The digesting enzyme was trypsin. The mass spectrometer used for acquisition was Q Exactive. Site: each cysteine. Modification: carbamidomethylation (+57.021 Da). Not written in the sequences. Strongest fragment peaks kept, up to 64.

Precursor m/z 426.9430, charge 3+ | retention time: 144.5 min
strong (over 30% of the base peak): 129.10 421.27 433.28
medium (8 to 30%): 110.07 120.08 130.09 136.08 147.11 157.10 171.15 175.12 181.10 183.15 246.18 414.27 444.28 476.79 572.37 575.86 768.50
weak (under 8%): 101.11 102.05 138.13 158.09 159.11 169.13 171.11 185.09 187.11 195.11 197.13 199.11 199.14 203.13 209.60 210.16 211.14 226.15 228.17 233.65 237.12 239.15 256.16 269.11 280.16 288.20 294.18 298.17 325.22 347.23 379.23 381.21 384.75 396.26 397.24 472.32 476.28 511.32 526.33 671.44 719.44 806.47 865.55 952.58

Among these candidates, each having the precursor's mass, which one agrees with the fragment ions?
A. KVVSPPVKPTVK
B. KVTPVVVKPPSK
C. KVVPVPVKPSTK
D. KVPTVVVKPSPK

Answer: A (KVVSPPVKPTVK).

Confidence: very high, 99%
Ion assignments:
y1-H2O+ 129.10
y8++ 433.28
prec-NH3+++ 421.27
y4+ 444.28
y1+ 147.11
y1-NH3+ 130.09
y7+ 768.50
internal PT-H2O 181.10
internal SP-CO 157.10
internal VV-CO 171.15
b4+ 414.27
y9++ 476.79
y11++ 575.86
y5+ 572.37
y2+ 246.18
internal PTV-H2O 280.16
y7++ 384.75
internal PT-CO 171.11
y10++ 526.33
internal PT 199.11
internal PV-CO 169.13
b2+ 228.17
b4-H2O+ 396.26
b2-NH3+ 211.14
internal SP 185.09
y6+ 671.44
internal PV 197.13
internal VS-CO 159.11
b5++ 256.16
y8+ 865.55
internal VS 187.11
internal PVK 325.22
b4-NH3+ 397.24
internal PTV 298.17
internal PPV 294.18
b5+ 511.32
internal VV 199.14
y9+ 952.58
b2-H2O+ 210.16
a1+ 101.11
internal KP 226.15
internal PP 195.11
internal VSPP 381.21
y3+ 347.23